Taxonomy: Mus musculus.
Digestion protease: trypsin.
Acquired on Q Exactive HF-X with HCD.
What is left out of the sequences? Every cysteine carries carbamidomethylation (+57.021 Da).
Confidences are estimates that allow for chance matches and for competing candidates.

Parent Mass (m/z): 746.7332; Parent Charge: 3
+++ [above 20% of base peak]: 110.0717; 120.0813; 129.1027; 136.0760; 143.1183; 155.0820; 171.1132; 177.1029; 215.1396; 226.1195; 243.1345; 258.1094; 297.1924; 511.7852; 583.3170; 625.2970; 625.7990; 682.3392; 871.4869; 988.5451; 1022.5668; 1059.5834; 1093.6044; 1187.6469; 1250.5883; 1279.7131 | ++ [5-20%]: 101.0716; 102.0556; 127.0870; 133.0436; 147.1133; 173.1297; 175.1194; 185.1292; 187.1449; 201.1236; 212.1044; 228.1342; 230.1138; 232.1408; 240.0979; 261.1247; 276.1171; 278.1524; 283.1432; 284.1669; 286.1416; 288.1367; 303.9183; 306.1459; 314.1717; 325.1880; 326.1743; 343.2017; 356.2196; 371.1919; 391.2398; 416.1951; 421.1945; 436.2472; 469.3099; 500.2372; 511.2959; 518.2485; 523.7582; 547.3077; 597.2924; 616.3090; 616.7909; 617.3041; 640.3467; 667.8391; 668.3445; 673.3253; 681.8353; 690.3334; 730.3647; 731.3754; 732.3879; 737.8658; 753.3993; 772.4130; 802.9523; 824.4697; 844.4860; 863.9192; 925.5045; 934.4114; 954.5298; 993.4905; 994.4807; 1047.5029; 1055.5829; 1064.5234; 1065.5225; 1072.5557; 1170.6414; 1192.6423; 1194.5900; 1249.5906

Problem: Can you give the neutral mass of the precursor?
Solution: 2237.178 Da, calculated as (m/z − 1.00728) × 3.

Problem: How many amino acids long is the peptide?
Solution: 21 amino acid residues.

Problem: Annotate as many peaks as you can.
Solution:
101.0716  immonium Q
102.0556  immonium E
110.0717  immonium H
129.1027  y1-H2O
147.1133  y1
258.1094  b3-H2O
276.1171  b3
284.1669  y2
314.1717  int ALE
325.1880  int QTL-H2O
343.2017  int QTL
371.1919  b4-H2O
500.2372  b5-H2O
511.2959  y4
511.7852  y9^2+
518.2485  b5
547.3077  y10^2+
617.3041  b6
640.3467  y5
824.4697  y7
925.5045  y8
1022.5668  y9
1093.6044  y10
1279.7131  y12

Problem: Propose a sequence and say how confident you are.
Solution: SSTLEVQTLSVAPTALENLHK
Assignment confidence: 90%

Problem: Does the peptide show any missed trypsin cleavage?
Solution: No, none.

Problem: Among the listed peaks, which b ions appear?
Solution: b3, b5 and b6.

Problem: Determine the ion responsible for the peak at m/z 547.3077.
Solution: m/z 547.3077 corresponds to y10^2+, i.e. the last 10 residues (APTALENLHK), charge 2+.